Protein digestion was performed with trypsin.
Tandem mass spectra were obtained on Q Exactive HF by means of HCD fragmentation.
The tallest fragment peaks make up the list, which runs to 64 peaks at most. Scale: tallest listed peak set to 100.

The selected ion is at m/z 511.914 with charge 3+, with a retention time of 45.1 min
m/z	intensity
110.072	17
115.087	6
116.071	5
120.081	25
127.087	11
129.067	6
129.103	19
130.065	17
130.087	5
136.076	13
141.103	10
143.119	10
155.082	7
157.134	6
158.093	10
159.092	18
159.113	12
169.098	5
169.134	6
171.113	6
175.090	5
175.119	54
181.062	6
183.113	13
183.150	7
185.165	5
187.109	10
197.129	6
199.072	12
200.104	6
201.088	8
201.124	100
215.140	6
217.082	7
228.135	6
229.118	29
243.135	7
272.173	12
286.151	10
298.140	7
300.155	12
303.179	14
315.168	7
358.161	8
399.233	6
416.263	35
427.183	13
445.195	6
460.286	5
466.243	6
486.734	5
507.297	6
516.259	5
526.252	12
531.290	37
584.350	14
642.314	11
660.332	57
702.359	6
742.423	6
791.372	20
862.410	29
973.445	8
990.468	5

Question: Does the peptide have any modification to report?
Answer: Negative.

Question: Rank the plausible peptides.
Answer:
#1 DLESVQAMEDLQR: 0.99

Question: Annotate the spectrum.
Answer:
- y1-NH3, 158.09
- int(SV-CO), 159.11
- int(SV-H2O), 169.10
- y1, 175.12
- int(SV), 187.11
- int(ES-H2O), 199.07
- int(QA), 200.10
- a2, 201.12
- int(LE-CO), 215.14
- int(ES), 217.08
- int(VQ), 228.14
- b2, 229.12
- int(LE), 243.14
- y2-NH3, 286.15
- y2, 303.18
- int(SVQ), 315.17
- b3, 358.16
- y3-NH3, 399.23
- y3, 416.26
- b4-H2O, 427.18
- b4, 445.20
- y8-H2O++, 486.73
- b5-H2O, 526.25
- y4, 531.29
- y5, 660.33
- y6, 791.37
- y7, 862.41
- y8-NH3, 973.45
- y8, 990.47